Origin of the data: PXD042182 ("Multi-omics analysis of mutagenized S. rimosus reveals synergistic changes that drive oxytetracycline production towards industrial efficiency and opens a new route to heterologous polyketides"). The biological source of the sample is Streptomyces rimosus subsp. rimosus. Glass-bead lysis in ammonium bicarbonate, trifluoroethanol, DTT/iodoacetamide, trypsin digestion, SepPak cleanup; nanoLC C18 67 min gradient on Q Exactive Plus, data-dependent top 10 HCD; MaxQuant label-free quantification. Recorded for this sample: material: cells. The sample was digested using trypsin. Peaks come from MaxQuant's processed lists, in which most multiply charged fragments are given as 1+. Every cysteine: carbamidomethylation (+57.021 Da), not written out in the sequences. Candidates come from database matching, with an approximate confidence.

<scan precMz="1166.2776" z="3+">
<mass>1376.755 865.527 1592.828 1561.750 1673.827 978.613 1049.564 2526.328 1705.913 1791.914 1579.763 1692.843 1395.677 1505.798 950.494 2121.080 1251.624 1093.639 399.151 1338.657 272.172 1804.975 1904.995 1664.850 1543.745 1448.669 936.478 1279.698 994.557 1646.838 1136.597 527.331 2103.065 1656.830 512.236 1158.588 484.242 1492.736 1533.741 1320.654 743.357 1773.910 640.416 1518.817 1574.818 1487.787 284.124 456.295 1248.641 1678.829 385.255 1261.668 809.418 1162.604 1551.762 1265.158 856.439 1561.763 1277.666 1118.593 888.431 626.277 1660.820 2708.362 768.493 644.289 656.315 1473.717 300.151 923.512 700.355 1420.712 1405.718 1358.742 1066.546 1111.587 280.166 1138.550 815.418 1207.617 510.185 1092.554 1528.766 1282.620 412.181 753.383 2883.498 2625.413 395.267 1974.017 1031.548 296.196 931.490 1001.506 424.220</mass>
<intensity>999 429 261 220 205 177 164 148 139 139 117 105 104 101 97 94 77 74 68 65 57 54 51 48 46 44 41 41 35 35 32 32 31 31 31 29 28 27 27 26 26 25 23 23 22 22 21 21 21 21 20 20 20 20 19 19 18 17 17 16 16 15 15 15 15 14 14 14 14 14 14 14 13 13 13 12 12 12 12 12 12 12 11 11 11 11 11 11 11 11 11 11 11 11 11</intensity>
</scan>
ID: IGESELAHIVSDSGPSLVLSEPDADLPGALAALPR
Est. probability: 99%
Mods: none
Theoretical neutral mass: 3495.8097 Da
Precursor error: +0.4 ppm
Intensity explained: 77%
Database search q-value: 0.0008
Precursor neutral mass: 3495.811 Da
Assignments: 1376.755 y14, 865.527 y9, 1592.828 y16, 1561.750 b16-18, 978.613 y10, 1049.564 b10, 1705.913 y17, 1791.914 b18, 1579.763 b16, 1692.843 b17, 1395.677 b14, 1505.798 y15, 950.494 b9, 2121.080 b21, 1251.624 b12, 1093.639 y11, 399.151 int PDAD, 1338.657 b13, 272.172 y2, 1804.975 y18, 1904.995 b19, 1664.850 a17, 1279.698 y13, 1136.597 b11, 527.331 y5, 2103.065 b21-18, 512.236 int PDADL, 1492.736 b15, 1320.654 b13-18, 1773.910 b18-18, 640.416 y6, 1574.818 y16-18, 1487.787 y15-18, 284.124 int PDA, 456.295 y4, 385.255 y3, 1551.762 a16, 1265.158 y26-18^2, 1118.593 b11-18, 700.355 b7, 1358.742 y14-18, 1974.017 b20-18, 1031.548 b10-18